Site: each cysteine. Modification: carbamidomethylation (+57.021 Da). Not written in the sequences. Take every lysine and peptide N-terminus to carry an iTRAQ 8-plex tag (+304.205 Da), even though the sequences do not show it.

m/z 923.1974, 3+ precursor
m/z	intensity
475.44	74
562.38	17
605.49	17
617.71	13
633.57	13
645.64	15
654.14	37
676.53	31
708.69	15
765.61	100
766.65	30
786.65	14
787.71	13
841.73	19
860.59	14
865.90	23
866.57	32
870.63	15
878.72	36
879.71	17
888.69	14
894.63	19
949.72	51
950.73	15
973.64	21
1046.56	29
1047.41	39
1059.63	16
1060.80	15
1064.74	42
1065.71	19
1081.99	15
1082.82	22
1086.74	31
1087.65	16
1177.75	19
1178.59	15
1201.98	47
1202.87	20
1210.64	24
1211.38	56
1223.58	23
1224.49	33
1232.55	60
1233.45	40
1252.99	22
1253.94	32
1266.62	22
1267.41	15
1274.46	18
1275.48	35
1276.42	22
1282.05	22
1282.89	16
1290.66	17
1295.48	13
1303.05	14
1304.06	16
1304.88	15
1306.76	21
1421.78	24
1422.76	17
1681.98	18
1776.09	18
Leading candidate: no peptide assigned

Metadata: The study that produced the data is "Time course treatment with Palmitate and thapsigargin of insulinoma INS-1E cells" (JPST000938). The biological material was derived from Rattus rattus. The proteins were cleaved with trypsin. The instrument was LTQ Orbitrap Velos, and the fragmentation method was CID. Fragment m/z values are accurate only to about 0.5.